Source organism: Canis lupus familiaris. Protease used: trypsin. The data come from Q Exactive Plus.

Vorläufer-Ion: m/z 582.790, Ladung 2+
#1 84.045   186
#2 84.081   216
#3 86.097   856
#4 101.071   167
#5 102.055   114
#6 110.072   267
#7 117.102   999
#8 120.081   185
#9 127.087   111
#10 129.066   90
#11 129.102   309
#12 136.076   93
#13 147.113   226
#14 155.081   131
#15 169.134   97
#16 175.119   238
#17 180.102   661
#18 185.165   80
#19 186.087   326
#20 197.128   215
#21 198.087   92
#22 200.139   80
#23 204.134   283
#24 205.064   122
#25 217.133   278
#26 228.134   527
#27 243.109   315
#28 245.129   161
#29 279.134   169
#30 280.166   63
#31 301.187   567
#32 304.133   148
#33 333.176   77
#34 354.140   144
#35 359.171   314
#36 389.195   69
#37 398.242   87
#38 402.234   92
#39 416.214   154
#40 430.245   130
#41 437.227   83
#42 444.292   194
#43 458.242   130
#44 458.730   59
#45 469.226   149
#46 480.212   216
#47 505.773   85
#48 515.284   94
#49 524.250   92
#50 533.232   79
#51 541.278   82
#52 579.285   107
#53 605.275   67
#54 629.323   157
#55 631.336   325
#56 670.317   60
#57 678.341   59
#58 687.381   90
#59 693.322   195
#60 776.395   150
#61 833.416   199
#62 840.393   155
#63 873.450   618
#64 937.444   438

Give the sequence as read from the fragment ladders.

Neutral mass 1163.565 Da (precursor m/z 582.790, 2+).

y series, C-terminal end first, starting from the mass of water plus a proton (19.018):
y1 147.113: +128.095 = K
y2 204.134: +57.021 = G
y3 333.176: +129.042 = E
y4 480.212: +147.036 = M(+15.99)
y5 579.285: +99.073 = V
y6 693.322: +114.037 = N
y7 840.393: +147.071 = F
y8 937.444: +97.051 = P
Spacing between the final y ion and MH+: 227.13 = a gap consistent with A + R, or L/I + N, or Q + V

From these steps alone: [227.13]PFNVM(+15.99)EGK.

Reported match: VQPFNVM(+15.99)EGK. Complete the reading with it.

227.13: VQ, 227.127 by calculation
Total: 1163.564 Da calculated, 1163.565 Da from the precursor.

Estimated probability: 0.99
Assigned peaks:
* 873.450 = y8-CH4SO
* 228.134 = b2
* 937.444 = y8
* 359.171 = int(PFN)
* 129.102 = y1-H2O
* 204.134 = y2
* 147.113 = y1
* 84.081 = immonium K-NH3
* 480.212 = y4
* 693.322 = y6
* 84.045 = immonium E-H2O
* 120.081 = immonium F
* 101.071 = immonium Q
* 629.323 = y6-CH4SO
* 840.393 = y7
* 416.214 = y4-CH4SO
* 776.395 = y7-CH4SO
* 469.226 = y8 2+
* 458.242 = int(PFNV)
* 102.055 = immonium E
* 579.285 = y5
* 515.284 = y5-CH4SO
* 524.250 = y9-H2O 2+
* 437.227 = y8-CH4SO 2+
* 200.139 = a2
* 333.176 = y3
* 605.275 = int(PFNVM(+15.99))